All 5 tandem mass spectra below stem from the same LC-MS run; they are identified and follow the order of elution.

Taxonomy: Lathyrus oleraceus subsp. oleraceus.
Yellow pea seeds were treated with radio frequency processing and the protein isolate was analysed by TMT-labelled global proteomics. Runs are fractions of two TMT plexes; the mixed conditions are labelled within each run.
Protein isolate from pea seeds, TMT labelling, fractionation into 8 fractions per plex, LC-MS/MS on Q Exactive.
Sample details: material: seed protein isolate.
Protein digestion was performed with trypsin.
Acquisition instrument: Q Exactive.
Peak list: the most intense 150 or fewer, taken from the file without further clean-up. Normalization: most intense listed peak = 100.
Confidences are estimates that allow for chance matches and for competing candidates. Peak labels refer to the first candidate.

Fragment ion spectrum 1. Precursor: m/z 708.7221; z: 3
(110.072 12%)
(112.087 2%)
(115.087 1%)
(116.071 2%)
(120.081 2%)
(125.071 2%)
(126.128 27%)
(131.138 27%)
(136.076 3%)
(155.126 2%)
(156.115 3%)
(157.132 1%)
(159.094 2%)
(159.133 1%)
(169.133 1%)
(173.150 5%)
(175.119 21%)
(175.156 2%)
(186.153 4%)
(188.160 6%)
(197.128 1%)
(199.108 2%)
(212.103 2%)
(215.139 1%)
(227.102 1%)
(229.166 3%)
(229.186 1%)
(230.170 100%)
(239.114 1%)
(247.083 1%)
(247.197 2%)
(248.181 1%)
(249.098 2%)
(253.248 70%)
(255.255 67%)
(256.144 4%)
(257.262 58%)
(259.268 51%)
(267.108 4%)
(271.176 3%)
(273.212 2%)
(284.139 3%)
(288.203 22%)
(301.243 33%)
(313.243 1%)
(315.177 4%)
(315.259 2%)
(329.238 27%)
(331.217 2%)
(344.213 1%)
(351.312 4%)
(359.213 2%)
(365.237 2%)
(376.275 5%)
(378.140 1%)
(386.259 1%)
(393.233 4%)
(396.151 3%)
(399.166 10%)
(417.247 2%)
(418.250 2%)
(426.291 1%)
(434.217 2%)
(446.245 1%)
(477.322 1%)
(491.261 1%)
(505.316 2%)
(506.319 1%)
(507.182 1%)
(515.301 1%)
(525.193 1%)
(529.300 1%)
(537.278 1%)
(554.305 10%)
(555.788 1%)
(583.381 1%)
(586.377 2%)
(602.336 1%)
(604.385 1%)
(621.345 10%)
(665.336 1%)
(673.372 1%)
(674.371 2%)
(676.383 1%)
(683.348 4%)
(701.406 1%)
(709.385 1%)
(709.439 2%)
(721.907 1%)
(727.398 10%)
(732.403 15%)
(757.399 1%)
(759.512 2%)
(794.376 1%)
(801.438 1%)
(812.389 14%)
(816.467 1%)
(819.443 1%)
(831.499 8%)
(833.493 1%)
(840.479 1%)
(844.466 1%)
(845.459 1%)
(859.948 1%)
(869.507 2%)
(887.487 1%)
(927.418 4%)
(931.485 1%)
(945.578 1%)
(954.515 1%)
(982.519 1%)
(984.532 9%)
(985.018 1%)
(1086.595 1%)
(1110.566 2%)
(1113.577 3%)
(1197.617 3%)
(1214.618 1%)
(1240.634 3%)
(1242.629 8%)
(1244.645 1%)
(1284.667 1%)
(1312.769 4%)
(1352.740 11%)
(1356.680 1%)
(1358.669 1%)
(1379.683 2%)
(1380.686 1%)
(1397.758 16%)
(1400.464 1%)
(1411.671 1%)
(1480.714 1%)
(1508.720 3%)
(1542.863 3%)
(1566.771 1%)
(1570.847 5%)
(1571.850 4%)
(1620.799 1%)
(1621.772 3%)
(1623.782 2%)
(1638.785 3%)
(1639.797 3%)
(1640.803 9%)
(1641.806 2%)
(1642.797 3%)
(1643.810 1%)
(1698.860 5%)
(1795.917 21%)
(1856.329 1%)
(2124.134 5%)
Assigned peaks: [(175.12, "y1 +R"), (288.20, "y2 +I"), (417.25, "y3 +E"), (554.31, "y4 +H"), (683.35, "y5 +E"), (812.39, "y6 +E"), (927.42, "y7 +D"), (1284.67, "y8 +K[TMT6plex]"), (1397.76, "y9 +I"), (1698.86, "y11 +WD"), (1795.92, "y12 +P"), (329.24, "b1 +[TMT6plex]-V"), (426.29, "b2 +P"), (727.40, "b4 +WD"), (840.48, "b5 +I"), (1312.77, "b7 +K[TMT6plex]D"), (1570.85, "b9 +EE"), (271.18, "y2-NH3"), (537.28, "y4-NH3"), (665.34, "y5-H2O"), (794.38, "y6-H2O"), (845.46, "b10-H2O^2"), (301.24, "a1"), (1542.86, "a9"), (378.14, "int(EEH-H2O)"), (396.15, "int(EEH)"), (399.17, "int(PWD)"), (525.19, "int(EEHE)"), (586.38, "int(DIK[TMT6plex])"), (602.34, "int(K[TMT6plex]DE)"), (701.41, "int(DIK[TMT6plex]D)"), (869.51, "int(PWDIK[TMT6plex])"), (984.53, "int(PWDIK[TMT6plex]D)"), (110.07, "immonium H"), (112.09, "immonium R-NH3"), (159.09, "immonium W"), (230.17, "whole tag"), (126.13, "tag reporter"), (131.14, "tag reporter"), (1571.85, "b9 M+1")]
Proposed sequence: [TMT6plex]-VPWDIK[TMT6plex]DEEHEIR - 0.99
Molecular formula: C90[13C]8H152N22[15N]2O28
Calculated mass: 2123.1417 Da
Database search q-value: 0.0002
From protein: Small heat shock protein (KIW84_052268, A0A9D4WPF5)
Observed mass: 2123.144 Da
Order taken from the database: W3-D4

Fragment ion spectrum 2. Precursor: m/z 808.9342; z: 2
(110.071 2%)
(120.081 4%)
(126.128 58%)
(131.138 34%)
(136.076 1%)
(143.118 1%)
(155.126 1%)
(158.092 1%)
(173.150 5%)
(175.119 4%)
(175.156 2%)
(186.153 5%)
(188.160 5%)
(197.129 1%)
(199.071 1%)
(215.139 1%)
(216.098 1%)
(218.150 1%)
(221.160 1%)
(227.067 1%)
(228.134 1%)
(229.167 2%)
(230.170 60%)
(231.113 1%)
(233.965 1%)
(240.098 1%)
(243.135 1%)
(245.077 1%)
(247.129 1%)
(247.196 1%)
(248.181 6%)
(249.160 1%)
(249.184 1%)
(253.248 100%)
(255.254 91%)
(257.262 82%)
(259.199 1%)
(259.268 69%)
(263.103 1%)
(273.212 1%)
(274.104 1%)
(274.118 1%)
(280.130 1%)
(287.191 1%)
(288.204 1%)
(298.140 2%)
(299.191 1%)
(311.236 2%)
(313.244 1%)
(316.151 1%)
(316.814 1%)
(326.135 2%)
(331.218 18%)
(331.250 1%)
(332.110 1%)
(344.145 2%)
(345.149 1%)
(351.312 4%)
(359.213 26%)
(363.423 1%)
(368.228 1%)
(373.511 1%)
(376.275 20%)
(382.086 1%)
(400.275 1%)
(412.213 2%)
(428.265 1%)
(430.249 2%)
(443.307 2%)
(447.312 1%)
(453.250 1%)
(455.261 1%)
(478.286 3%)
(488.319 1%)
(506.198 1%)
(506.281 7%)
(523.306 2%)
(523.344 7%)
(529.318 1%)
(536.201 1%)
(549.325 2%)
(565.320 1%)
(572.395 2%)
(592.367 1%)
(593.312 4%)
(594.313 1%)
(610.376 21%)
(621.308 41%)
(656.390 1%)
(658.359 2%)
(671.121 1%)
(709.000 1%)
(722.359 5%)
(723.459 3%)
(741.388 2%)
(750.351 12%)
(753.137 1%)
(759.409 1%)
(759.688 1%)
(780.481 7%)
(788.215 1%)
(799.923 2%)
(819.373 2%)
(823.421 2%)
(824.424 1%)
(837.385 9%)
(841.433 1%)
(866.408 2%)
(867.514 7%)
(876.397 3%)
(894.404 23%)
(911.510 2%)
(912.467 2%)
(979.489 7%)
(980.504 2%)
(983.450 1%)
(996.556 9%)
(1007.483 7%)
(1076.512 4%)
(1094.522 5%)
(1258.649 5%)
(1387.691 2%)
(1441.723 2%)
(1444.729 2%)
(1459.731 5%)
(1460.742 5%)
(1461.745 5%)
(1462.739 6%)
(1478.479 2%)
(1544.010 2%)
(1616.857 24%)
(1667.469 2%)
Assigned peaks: [(376.28, "y1 +K[TMT6plex]"), (523.34, "y2 +F"), (610.38, "y3 +S"), (723.46, "y4 +I"), (780.48, "y5 +G"), (867.51, "y6 +S"), (996.56, "y7 +E"), (1258.65, "y9 +FD"), (359.21, "b1 +[TMT6plex]-E"), (506.28, "b2 +F"), (621.31, "b3 +D"), (750.35, "b4 +E"), (837.39, "b5 +S"), (894.40, "b6 +G"), (1007.48, "b7 +I"), (1094.52, "b8 +S"), (592.37, "y3-H2O"), (819.37, "b5-H2O"), (876.40, "b6-H2O"), (1076.51, "b8-H2O"), (331.22, "a1"), (478.29, "a2"), (593.31, "a3"), (722.36, "a4"), (866.41, "a6"), (979.49, "a7"), (799.92, "prec-H2O^2"), (1616.86, "prec"), (274.10, "int(ESG)"), (332.11, "int(DES)"), (120.08, "immonium F"), (230.17, "whole tag"), (126.13, "tag reporter"), (131.14, "tag reporter"), (594.31, "a3 M+1")]
Proposed sequence: [TMT6plex]-EFDESGISFK[TMT6plex] - 0.99
Molecular formula: C68[13C]8H115N13[15N]2O23
Calculated mass: 1615.8499 Da
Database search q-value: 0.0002
From protein: Vacuolar-sorting receptor 1 (KIW84_065788, A0A9D4WDZ6)
Observed mass: 1615.854 Da
Order taken from the database: none

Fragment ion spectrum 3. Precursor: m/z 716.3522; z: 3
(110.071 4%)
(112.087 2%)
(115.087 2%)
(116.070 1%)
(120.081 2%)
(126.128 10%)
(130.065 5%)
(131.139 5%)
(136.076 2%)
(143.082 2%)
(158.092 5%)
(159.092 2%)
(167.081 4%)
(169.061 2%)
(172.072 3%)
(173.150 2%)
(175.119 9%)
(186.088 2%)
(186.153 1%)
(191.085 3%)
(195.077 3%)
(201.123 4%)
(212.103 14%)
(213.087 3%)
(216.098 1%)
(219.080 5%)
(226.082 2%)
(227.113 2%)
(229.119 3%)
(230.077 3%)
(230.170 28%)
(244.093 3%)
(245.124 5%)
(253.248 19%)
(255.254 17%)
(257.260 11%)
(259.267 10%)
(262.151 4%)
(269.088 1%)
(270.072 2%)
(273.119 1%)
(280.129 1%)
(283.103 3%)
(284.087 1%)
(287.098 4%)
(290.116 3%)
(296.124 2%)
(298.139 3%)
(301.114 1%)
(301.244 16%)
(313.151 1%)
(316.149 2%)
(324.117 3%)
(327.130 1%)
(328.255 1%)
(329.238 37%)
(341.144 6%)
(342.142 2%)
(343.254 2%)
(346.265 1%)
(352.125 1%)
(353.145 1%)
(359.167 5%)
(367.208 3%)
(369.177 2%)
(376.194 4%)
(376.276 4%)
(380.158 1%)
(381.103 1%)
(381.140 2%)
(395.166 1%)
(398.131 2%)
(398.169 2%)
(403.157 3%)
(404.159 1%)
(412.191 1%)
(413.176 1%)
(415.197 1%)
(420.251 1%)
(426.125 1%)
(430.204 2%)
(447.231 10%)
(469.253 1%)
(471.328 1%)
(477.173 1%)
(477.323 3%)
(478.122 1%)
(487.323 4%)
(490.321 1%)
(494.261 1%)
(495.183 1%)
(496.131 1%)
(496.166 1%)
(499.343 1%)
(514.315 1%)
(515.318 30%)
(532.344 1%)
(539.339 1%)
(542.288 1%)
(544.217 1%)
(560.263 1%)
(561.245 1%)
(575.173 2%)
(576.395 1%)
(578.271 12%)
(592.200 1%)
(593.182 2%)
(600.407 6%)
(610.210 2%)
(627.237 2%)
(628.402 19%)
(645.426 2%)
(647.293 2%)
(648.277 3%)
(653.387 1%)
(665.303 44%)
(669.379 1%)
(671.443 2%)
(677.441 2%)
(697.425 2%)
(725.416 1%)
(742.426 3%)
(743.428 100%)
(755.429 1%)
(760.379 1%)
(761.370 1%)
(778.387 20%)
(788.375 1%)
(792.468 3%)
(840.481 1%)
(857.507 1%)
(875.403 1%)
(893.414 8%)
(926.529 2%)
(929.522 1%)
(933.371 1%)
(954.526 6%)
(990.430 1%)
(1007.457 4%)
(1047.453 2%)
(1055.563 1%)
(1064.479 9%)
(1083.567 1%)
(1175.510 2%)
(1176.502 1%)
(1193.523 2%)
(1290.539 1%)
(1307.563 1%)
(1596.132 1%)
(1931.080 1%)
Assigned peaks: [(175.12, "y1 +R"), (262.15, "y2 +S"), (376.19, "y3 +N"), (447.23, "y4 +A"), (578.27, "y5 +M"), (665.30, "y6 +S"), (778.39, "y7 +I"), (893.41, "y8 +D"), (1007.46, "y9 +N"), (1064.48, "y10 +G"), (1193.52, "y11 +E"), (1307.56, "y12 +N"), (329.24, "b1 +[TMT6plex]-V"), (515.32, "b2 +W"), (628.40, "b3 +L"), (743.43, "b4 +D"), (840.48, "b5 +P"), (954.53, "b6 +N"), (1083.57, "b7 +E"), (158.09, "y1-NH3"), (245.12, "y2-NH3"), (359.17, "y3-NH3"), (430.20, "y4-NH3"), (560.26, "y5-H2O"), (561.25, "y5-NH3"), (647.29, "y6-H2O"), (648.28, "y6-NH3"), (760.38, "y7-H2O"), (875.40, "y8-H2O"), (990.43, "y9-NH3"), (1047.45, "y10-NH3"), (1175.51, "y11-H2O"), (1290.54, "y12-NH3"), (725.42, "b4-H2O"), (301.24, "a1"), (487.32, "a2"), (600.41, "a3"), (926.53, "a6"), (172.07, "int(GN)"), (186.09, "int(AN)"), (191.09, "int(SM-CO)"), (201.12, "int(IS)"), (212.10, "int(PN)"), (213.09, "int(DP)"), (216.10, "int(NE-CO)"), (219.08, "int(SM)"), (226.08, "int(NE-H2O)"), (229.12, "int(LD)"), (230.08, "int(ND)"), (244.09, "int(NE)"), (273.12, "int(ANS)"), (283.10, "int(NEG-H2O)"), (287.10, "int(GND)"), (290.12, "int(SMA)"), (298.14, "int(DIS-H2O)"), (301.11, "int(NEG)"), (316.15, "int(DIS)"), (327.13, "int(DPN)"), (341.14, "int(PNE)"), (398.17, "int(PNEG)"), (404.16, "int(SMAN)"), (415.20, "int(WLD)"), (627.24, "int(PNEGND)"), (112.09, "immonium R-NH3"), (159.09, "immonium W"), (230.17, "whole tag"), (126.13, "tag reporter"), (131.14, "tag reporter")]
Proposed sequence: [TMT6plex]-VWLDPNEGNDISMANSR - 0.99
Molecular formula: C88[13C]4H144N25[15N]O31S
Calculated mass: 2146.0316 Da
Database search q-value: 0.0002
Observed mass: 2146.035 Da
Order taken from the database: none

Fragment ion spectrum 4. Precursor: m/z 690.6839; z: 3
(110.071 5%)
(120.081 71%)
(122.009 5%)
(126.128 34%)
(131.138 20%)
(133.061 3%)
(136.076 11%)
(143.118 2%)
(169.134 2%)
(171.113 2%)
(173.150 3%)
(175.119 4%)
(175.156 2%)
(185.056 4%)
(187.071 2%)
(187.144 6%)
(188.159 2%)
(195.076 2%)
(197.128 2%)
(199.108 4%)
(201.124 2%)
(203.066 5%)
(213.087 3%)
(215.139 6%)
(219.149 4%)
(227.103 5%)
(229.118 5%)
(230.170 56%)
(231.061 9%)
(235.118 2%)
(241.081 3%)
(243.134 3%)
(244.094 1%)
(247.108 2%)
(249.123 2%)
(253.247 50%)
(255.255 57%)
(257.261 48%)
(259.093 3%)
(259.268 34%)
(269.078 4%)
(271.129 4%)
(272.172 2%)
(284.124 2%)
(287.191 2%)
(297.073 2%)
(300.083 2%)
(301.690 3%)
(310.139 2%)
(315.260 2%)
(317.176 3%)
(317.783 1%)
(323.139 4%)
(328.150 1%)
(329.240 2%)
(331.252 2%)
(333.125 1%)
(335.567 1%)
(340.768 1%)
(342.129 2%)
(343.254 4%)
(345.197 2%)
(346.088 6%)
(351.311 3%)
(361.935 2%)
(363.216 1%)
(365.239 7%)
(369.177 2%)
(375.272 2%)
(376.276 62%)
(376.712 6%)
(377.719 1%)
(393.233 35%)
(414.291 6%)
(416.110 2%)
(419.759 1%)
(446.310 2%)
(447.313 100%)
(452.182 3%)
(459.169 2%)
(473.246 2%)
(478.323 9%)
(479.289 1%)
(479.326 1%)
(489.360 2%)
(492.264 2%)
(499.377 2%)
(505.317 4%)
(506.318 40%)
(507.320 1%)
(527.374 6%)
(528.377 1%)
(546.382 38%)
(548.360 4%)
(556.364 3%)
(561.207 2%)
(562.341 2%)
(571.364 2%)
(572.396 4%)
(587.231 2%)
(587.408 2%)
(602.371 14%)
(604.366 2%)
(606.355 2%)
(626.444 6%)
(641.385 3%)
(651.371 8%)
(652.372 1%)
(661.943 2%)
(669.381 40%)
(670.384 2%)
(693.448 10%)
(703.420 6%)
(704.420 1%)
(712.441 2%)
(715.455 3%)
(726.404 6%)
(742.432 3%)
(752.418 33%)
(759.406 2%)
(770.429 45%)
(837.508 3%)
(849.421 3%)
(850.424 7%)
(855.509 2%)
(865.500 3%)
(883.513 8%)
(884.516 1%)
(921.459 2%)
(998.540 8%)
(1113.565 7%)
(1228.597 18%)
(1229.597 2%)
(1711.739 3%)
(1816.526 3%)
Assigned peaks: [(376.28, "y1 +K[+229.1629]"), (447.31, "y2 +A"), (546.38, "y3 +V"), (693.45, "y4 +F"), (393.23, "b1 +[+229.1629]-Y"), (506.32, "b2 +I"), (669.38, "b3 +Y"), (770.43, "b4 +T"), (883.51, "b5 +I"), (998.54, "b6 +D"), (1113.57, "b7 +D"), (1228.60, "b8 +D"), (651.37, "b3-H2O"), (752.42, "b4-H2O"), (865.50, "b5-H2O"), (365.24, "a1"), (478.32, "a2"), (641.39, "a3"), (742.43, "a4"), (143.12, "int(VA-CO)"), (171.11, "int(VA)"), (187.14, "int(TI-CO)"), (197.13, "int(TI-H2O)"), (201.12, "int(ID-CO)"), (203.07, "int(DD-CO)"), (215.14, "int(TI)"), (229.12, "int(ID)"), (231.06, "int(DD)"), (269.08, "int(C[+45.9877]F-CO)"), (297.07, "int(C[+45.9877]F)"), (346.09, "int(DDD)"), (459.17, "int(IDDD)"), (120.08, "immonium F"), (136.08, "immonium Y"), (230.17, "whole tag"), (126.13, "tag reporter"), (131.14, "tag reporter"), (479.33, "a2 M+1"), (507.32, "b2 M+1"), (652.37, "b3-H2O M+1"), (670.38, "b3 M+1"), (884.52, "b5 M+1"), (1229.60, "b8 M+1")]
Proposed sequence: [+229.1629]-YIYTIDDDC[+45.9877]FVAK[+229.1629] - 0.90
From protein: Probable UDP-arabinopyranose mutase 1 (UPTG, O04300)
Observed mass: 2069.030 Da

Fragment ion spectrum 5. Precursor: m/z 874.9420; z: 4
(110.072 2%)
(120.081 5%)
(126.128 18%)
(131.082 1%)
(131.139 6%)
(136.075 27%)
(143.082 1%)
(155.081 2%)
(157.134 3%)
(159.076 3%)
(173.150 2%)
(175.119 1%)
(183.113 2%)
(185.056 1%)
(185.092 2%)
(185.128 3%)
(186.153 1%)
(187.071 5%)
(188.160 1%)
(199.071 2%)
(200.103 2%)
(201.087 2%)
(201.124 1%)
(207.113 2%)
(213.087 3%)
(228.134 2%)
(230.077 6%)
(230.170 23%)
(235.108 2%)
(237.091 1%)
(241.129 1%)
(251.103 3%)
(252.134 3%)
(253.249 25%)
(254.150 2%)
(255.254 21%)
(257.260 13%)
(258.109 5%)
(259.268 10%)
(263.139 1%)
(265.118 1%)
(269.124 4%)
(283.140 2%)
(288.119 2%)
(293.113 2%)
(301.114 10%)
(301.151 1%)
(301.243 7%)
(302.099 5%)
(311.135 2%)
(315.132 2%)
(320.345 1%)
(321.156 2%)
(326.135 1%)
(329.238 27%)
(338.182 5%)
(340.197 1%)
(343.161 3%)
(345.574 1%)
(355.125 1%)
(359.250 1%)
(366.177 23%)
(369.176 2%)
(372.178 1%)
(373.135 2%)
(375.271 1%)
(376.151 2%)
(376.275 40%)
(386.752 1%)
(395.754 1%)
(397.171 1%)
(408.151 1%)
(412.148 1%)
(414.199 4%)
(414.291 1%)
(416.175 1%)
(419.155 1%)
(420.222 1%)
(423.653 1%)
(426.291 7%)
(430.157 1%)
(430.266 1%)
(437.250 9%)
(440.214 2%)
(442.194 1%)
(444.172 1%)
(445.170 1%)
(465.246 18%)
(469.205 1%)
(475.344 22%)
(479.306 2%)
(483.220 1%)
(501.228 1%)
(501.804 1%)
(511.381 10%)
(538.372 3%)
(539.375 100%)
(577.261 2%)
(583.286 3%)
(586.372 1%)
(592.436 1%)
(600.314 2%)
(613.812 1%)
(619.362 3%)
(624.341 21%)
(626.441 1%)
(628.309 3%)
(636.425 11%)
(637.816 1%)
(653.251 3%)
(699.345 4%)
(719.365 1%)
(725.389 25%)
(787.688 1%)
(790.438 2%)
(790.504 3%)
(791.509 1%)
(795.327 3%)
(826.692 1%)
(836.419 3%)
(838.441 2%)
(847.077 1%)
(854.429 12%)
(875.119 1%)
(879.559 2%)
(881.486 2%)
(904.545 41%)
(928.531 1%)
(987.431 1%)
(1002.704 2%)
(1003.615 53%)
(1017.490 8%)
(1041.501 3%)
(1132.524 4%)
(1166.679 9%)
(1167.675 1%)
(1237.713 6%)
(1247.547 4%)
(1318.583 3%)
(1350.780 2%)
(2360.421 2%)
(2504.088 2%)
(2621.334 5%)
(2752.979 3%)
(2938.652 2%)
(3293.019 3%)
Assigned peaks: [(376.28, "y1 +K[+229.1629]"), (475.34, "y2 +V"), (624.34, "y3 +C[+45.9877]"), (725.39, "y4 +T"), (854.43, "y5 +E"), (1017.49, "y6 +Y"), (1132.52, "y7 +D"), (1247.55, "y8 +D"), (1318.58, "y9 +A"), (329.24, "b1 +[+229.1629]-V"), (426.29, "b2 +P"), (539.38, "b3 +I"), (636.43, "b4 +P"), (790.50, "b6 +PG"), (904.55, "b7 +N"), (1003.62, "b8 +V"), (1166.68, "b9 +Y"), (1237.71, "b10 +A"), (359.25, "y1-NH3"), (836.42, "y5-H2O"), (301.24, "a1"), (511.38, "a3"), (131.08, "int(SA-CO)"), (143.08, "int(AA)"), (155.08, "int(PG)"), (157.13, "int(AI-CO)"), (159.08, "int(SA)"), (183.11, "int(LS-H2O)"), (185.13, "int(AI)"), (187.07, "int(DA)"), (200.10, "int(GAA)"), (201.09, "int(AE)"), (201.12, "int(LS)"), (207.11, "int(YA-CO)"), (228.13, "int(IN)"), (230.08, "int(ND)"), (235.11, "int(YA)"), (252.13, "int(PPG)"), (258.11, "int(AEG)"), (263.14, "int(VY)"), (265.12, "int(YE-CO)"), (269.12, "int(PGN)"), (288.12, "int(SAE)"), (293.11, "int(YE)"), (301.11, "int(NDA)"), (302.10, "int(ADD)"), (315.13, "int(GAAD)"), (343.16, "int(IND)"), (366.18, "int(PPGN)"), (373.14, "int(AADD)"), (414.20, "int(AIND)"), (465.25, "int(PPGNV)"), (628.31, "int(PPGNVY)"), (136.08, "immonium Y"), (230.17, "whole tag"), (126.13, "tag reporter"), (131.14, "tag reporter"), (791.51, "b6 M+1"), (1167.68, "b9 M+1")]
Proposed sequence: [+229.1629]-VPIPPGNVYAINDALSAEGAADDYETC[+45.9877]VK[+229.1629] - 0.90
From protein: Probable 6-phosphogluconolactonase (KIW84_052301, A0A9D4WRB9)
Observed mass: 3495.739 Da